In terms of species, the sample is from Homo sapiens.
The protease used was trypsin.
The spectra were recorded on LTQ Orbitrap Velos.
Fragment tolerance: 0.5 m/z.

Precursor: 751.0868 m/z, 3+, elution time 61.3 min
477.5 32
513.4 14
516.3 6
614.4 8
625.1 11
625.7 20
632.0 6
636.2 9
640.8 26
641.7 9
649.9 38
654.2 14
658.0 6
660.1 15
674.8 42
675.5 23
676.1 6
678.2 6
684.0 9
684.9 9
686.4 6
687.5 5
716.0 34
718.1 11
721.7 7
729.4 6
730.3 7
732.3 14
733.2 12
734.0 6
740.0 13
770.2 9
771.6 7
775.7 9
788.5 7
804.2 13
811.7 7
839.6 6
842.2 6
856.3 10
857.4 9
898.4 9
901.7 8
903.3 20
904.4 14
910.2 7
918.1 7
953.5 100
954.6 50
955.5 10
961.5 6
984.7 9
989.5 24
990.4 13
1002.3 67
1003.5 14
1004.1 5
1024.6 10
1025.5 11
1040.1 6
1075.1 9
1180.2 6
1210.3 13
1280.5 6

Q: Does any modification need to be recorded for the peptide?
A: No, none to report.

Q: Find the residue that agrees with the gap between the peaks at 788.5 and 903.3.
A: Peak-to-peak difference 114.8; matches aspartate (D), residue mass 115.0.

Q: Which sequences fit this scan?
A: SWGTEKVDVPKAPGLGLVLER (prob. 99%)

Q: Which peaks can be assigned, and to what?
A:
  477.5 y9++
  516.3 y4+
  614.4 b11++
  625.7 y12++
  649.9 b12++
  660.1 y19+++
  674.8 y13++
  686.4 y6+
  732.3 y14++
  770.2 b7-H2O+
  788.5 b7+
  856.3 y8+
  903.3 b8+
  904.4 b8+ iso1
  918.1 b18++
  953.5 y9+
  954.6 y9+ iso1
  989.5 y19++
  1002.3 b9+
  1024.6 y10+
  1280.5 b12-H2O+

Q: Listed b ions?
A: b7, b8, b9, b11, b12 and b18.

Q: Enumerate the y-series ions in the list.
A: y4, y6, y8, y9, y10, y12, y13, y14 and y19.

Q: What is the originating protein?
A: Pseudouridylate synthase 1 homolog (PUS1, Q9Y606), residues 317 to 337.